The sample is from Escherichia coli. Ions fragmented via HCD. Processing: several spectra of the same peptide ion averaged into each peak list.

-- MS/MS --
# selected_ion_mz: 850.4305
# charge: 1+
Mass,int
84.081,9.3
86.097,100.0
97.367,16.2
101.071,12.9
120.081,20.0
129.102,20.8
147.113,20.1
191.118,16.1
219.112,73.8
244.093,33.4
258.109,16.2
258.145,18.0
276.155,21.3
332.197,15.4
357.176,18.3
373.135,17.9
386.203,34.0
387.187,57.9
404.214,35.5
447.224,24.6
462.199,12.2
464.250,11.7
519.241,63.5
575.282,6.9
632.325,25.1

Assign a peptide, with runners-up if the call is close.
FAIDQEK
Confidence: very strong, 99%
Close rivals: -

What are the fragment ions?
immonium K-NH3 = 84.081; immonium L/I = 86.097; immonium Q = 101.071; immonium F = 120.081; y1-H2O = 129.102; y1 = 147.113; a2 = 191.118; b2 = 219.112; int. DQ = 244.093; int. QE = 258.109; y2-H2O = 258.145; y2 = 276.155; b3 = 332.197; int. IDQ = 357.176; int. DQE = 373.135; y3-H2O = 386.203; y3 = 404.214; b4 = 447.224; y4 = 519.241; b5 = 575.282; y5 = 632.325

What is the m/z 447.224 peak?
The ion observed at m/z 447.224 is b4. It represents the first 4 residues (FAID), charge 1+.

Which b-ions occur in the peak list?
b2, b3, b4 and b5.

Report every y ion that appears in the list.
y1, y2, y3, y4 and y5.

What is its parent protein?
Transaldolase B (talB, P0A870), residues 302 to 308.